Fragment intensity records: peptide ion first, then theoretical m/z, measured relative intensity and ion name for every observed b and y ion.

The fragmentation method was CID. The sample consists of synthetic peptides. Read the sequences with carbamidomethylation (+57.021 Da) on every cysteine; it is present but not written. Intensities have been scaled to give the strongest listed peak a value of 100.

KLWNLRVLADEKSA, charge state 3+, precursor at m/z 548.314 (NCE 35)
productMz 177.087, height 7, annotation y2 | productMz 242.186, height 2, annotation b2
productMz 305.182, height 3, annotation y3 | productMz 406.250, height 4, annotation b6++
productMz 416.724, height 8, annotation y8++ | productMz 428.266, height 2, annotation b3
productMz 434.225, height 19, annotation y4 | productMz 455.785, height 3, annotation b7++
productMz 494.775, height 4, annotation y9++ | productMz 542.309, height 5, annotation b4
productMz 605.359, height 46, annotation b10++ | productMz 608.338, height 6, annotation y11++
productMz 620.289, height 5, annotation y6 | productMz 655.393, height 4, annotation b5
productMz 669.880, height 39, annotation b11++ | productMz 701.378, height 63, annotation y12++
productMz 733.928, height 100, annotation b12++ | productMz 757.920, height 87, annotation y13++
productMz 811.494, height 1, annotation b6 | productMz 832.441, height 1, annotation y8
productMz 1023.646, height 2, annotation b8 | productMz 1094.683, height 1, annotation b9
productMz 1209.710, height 2, annotation b10 | productMz 1338.753, height 2, annotation b11

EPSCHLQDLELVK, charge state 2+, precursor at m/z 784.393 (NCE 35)
productMz 601.392, height 40, annotation y5 | productMz 671.345, height 40, annotation y11++
productMz 719.872, height 100, annotation y12++ | productMz 844.477, height 20, annotation y7

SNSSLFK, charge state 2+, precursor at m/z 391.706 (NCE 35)
productMz 147.113, height 12, annotation y1 | productMz 202.082, height 43, annotation b2
productMz 289.114, height 6, annotation b3 | productMz 294.181, height 20, annotation y2
productMz 348.190, height 6, annotation y6++ | productMz 376.146, height 4, annotation b4
productMz 407.265, height 9, annotation y3 | productMz 489.230, height 4, annotation b5
productMz 494.297, height 17, annotation y4 | productMz 581.329, height 100, annotation y5
productMz 636.299, height 4, annotation b6 | productMz 695.372, height 4, annotation y6